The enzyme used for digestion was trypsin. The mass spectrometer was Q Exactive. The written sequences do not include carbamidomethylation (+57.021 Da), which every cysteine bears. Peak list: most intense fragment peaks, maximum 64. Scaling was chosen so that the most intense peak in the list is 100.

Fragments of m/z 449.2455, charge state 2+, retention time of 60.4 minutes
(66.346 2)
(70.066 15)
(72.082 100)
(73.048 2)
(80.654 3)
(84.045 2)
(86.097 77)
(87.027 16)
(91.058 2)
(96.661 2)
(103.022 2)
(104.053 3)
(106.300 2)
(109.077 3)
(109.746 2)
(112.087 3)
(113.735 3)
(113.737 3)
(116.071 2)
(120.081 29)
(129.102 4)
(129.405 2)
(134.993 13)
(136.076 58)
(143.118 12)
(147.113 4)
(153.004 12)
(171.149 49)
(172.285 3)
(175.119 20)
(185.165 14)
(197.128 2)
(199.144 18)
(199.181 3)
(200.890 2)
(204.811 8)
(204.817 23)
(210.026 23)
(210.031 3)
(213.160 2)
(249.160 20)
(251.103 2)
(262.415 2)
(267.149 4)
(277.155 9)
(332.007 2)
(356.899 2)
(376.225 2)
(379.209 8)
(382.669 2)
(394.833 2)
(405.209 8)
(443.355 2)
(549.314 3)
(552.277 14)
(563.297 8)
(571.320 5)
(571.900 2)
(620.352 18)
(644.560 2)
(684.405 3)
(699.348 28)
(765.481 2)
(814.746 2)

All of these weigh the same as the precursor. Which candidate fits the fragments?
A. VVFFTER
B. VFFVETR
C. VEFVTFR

A. Counting the matched b and y ions gives 5 for A, 2 for B and 1 for C.

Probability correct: 90%
Annotation: {"72.08": "imm V", "171.15": "a2", "120.08": "imm F", "699.35": "y5", "175.12": "y1", "199.14": "b2", "552.28": "y4", "405.21": "y3", "112.09": "imm R-17", "84.05": "imm E-18"}